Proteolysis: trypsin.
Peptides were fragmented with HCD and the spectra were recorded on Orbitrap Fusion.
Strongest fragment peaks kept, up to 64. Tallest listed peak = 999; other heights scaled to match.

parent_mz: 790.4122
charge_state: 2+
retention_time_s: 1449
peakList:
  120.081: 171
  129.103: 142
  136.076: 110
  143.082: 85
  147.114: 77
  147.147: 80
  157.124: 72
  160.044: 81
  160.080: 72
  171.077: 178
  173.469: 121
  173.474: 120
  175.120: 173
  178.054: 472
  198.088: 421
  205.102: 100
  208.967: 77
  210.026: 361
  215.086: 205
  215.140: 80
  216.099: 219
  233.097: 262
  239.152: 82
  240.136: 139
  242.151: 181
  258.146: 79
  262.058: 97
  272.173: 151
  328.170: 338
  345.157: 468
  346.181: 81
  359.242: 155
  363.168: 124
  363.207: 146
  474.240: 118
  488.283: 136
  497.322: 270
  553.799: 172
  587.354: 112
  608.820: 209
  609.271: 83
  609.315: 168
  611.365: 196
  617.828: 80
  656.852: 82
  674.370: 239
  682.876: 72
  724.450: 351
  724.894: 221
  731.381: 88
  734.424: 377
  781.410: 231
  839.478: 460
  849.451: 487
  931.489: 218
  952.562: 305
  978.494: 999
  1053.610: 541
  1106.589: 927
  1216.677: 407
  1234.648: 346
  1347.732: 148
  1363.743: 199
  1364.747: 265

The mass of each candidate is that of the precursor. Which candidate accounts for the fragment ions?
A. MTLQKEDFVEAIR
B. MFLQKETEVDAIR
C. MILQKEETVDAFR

Answer: A, MTLQKEDFVEAIR. Matched b and y ions per candidate: 18 for A, 3 for B and 2 for C.

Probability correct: 0.99
Fragment assignments: Imm-F (120.08), y1 (175.12), a2 (205.10), b2-H2O (215.09), TL internal (215.14), b2 (233.10), KE-H2O internal (240.14), LQ internal (242.15), KE internal (258.15), b3-H2O (328.17), b3 (346.18), y3 (359.24), b4 (474.24), y4 (488.28), y9²⁺ (553.80), y5 (587.35), y10-H2O²⁺ (608.82), y10-NH3²⁺ (609.32), y10²⁺ (617.83), y11²⁺ (674.37), y12²⁺ (724.89), b6 (731.38), y6 (734.42), precursor-H2O²⁺ (781.41), y7 (849.45), y8 (978.49), y9 (1106.59), y10 (1234.65), y11 (1347.73)